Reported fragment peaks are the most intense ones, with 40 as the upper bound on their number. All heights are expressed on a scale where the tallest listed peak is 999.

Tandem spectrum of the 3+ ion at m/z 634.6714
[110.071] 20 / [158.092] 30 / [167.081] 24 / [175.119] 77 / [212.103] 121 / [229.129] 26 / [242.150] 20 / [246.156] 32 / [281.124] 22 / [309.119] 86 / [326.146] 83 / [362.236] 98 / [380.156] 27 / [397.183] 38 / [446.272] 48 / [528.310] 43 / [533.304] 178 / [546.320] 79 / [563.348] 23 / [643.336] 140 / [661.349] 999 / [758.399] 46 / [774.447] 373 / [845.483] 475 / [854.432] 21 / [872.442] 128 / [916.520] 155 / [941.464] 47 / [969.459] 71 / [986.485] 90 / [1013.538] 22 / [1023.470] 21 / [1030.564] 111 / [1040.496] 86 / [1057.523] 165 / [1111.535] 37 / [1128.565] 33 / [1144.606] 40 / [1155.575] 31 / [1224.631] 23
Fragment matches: {"158.09": "y1-NH3", "175.12": "y1", "212.10": "internal PN", "229.13": "y2-NH3", "242.15": "internal LQ", "246.16": "y2", "326.15": "internal PNN", "362.24": "b1", "397.18": "internal PNNA", "446.27": "y4", "528.31": "b3-H2O", "533.30": "y5", "546.32": "b3", "643.34": "b4-H2O", "661.35": "b4", "758.40": "b5", "774.45": "y7", "845.48": "y8", "854.43": "b6-H2O", "872.44": "b6", "916.52": "y9", "969.46": "b7-NH3", "986.49": "b7", "1013.54": "y10-NH3", "1030.56": "y10", "1040.50": "b8-NH3", "1057.52": "b8", "1111.54": "b9-NH3", "1128.57": "b9", "1144.61": "y11"}
Sequences that fit:
  [TMTpro]-GPSDPNNAALQSSLAR [0.99]
PTMs: a TMTpro tag on the N-terminus | Calculated monoisotopic mass: 1900.9927 Da | Cleavages seen: 12 of 15 | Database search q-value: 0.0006

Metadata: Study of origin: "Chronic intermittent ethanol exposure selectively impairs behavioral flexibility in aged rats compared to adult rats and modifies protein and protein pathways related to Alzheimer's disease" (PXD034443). The sample was taken from Rattus norvegicus. Sample conditions: material: hippocampus; time: aged (70 weeks old at start); tmt mix: ethanol gavage and water gavage rats; fraction: 19. The proteins had been digested by trypsin. Instrument | Q Exactive HF.